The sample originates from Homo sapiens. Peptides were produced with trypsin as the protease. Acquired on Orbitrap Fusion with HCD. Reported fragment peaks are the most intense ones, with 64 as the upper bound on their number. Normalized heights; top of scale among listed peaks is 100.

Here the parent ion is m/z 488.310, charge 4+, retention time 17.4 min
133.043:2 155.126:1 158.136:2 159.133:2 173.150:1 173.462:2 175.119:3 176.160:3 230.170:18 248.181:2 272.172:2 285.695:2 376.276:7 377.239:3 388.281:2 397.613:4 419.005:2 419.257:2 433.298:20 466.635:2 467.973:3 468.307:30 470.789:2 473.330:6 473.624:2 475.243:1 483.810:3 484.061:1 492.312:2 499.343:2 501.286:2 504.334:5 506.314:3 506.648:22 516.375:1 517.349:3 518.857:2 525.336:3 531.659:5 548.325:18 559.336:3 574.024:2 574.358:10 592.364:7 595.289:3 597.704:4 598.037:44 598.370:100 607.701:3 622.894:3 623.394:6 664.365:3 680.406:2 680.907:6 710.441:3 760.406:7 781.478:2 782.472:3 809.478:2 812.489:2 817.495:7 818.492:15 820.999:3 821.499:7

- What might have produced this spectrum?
  [TMT6plex]-FVK[TMT6plex]K[TMT6plex]PDDGK[TMT6plex] [99%]

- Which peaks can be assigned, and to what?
  376.28 is y1 +K[TMT6plex], 433.30 is y2 +G, 548.33 is y3 +D, 760.41 is y5 +PD, 559.34 is y6 2+ +K[TMT6plex], 492.31 is y7 3+ +K[TMT6plex], 525.34 is y8 3+ +V, 377.24 is b1 +[TMT6plex]-F, 397.61 is b4 3+ +VK[TMT6plex]K[TMT6plex], 468.31 is b6 3+ +PD, 506.65 is b7 3+ +D, 483.81 is parent-H2O 4+, 230.17 is whole tag, 484.06 is parent-H2O 4+ isotope

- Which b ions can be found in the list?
  b1, b4, b6 and b7.

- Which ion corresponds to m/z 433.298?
  m/z 433.298 is y2: the last 2 residues (GK), charge 1+.

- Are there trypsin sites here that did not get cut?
  Total missed: 1 (after K3).

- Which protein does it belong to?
  Lactoylglutathione lyase (GLO1, Q04760), residues 149 to 157.